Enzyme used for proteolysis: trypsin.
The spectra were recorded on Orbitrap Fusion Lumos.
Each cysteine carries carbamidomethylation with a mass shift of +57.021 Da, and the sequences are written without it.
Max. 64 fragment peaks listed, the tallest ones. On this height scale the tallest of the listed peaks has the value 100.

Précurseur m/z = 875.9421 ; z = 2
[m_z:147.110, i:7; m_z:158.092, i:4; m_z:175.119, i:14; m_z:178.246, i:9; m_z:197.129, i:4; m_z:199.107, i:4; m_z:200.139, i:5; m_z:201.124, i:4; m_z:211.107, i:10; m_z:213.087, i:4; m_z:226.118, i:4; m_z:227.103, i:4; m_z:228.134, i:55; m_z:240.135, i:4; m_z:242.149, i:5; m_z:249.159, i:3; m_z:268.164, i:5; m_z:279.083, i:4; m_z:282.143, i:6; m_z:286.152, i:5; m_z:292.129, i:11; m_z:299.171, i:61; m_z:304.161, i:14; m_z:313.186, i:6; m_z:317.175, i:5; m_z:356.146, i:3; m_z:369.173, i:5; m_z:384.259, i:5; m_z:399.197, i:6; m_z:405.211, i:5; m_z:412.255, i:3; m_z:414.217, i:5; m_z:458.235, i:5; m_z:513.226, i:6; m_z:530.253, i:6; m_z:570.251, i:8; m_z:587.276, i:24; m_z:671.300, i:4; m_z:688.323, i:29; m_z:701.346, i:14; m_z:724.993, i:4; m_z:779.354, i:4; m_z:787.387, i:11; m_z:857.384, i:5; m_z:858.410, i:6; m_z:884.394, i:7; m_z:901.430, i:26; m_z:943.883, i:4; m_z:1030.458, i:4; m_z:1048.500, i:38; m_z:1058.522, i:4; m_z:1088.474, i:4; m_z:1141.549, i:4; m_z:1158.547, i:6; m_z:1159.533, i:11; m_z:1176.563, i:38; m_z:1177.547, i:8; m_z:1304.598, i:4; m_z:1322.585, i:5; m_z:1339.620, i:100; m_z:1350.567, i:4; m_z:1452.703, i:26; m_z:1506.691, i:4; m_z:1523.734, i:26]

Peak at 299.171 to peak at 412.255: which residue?
Gap: 113.084 | Match: leucine or isoleucine (L/I) | Residue mass: 113.084

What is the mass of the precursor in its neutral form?
The calculation (m/z − 1.00728) × 2 returns 1749.870 Da.

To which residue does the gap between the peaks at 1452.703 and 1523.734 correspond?
The match is alanine (A): gap 71.031, residue mass 71.037.

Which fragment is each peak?
y1 at 175.119, y2 at 304.161, y4 at 530.253, y5 at 587.276, y6 at 688.323, y7 at 787.387, y8 at 901.430, y9 at 1048.500, y10 at 1176.563, y11 at 1339.620, y12 at 1452.703, y13 at 1523.734, b2 at 228.134, b3 at 299.171, b4 at 412.255, y1-NH3 at 158.092, y2-H2O at 286.152, y4-NH3 at 513.226, y5-NH3 at 570.251, y6-NH3 at 671.300, y8-NH3 at 884.394, y10-H2O at 1158.547, y10-NH3 at 1159.533, y11-NH3 at 1322.585, b2-NH3 at 211.107, b3-NH3 at 282.143, a2 at 200.139, a4 at 384.259, internal-PE-CO at 199.107, internal-VT at 201.124, internal-PE at 227.103, internal-YQ at 292.129, internal-QAI at 313.186, internal-PEE at 356.146, internal-IYQ at 405.211

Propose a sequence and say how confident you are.
VQAIYQFNVTGPEER
How sure: 0.99